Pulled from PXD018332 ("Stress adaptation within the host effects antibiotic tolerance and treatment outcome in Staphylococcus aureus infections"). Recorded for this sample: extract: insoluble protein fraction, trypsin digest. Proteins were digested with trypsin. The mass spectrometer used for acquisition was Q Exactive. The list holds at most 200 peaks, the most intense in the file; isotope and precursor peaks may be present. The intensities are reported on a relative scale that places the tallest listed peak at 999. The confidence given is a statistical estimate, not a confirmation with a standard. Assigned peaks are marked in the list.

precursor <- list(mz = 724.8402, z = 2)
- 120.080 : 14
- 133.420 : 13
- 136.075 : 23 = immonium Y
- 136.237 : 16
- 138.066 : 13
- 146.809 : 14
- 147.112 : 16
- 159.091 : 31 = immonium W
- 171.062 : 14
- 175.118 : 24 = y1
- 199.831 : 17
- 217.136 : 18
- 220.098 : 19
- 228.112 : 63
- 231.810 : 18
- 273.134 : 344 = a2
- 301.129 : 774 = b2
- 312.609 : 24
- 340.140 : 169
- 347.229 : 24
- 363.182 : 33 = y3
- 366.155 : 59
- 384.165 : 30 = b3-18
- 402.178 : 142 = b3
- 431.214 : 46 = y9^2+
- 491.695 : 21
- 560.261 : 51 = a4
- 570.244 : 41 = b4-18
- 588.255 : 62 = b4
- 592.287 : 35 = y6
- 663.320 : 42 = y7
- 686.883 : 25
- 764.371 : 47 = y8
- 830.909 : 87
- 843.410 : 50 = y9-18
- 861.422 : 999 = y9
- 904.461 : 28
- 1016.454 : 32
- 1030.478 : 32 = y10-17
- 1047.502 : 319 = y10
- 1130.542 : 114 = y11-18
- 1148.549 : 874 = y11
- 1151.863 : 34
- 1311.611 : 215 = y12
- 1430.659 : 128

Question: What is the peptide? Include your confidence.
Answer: HYTWPTASAAMGR, 0.99

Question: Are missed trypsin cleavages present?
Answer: No site was missed.

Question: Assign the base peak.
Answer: The annotation at m/z 861.422 is y9, which stands for the last 9 residues (PTASAAMGR), charge 1+.

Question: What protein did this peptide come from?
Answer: 33 kDa chaperonin (hslO, P64400), residues 34 to 46.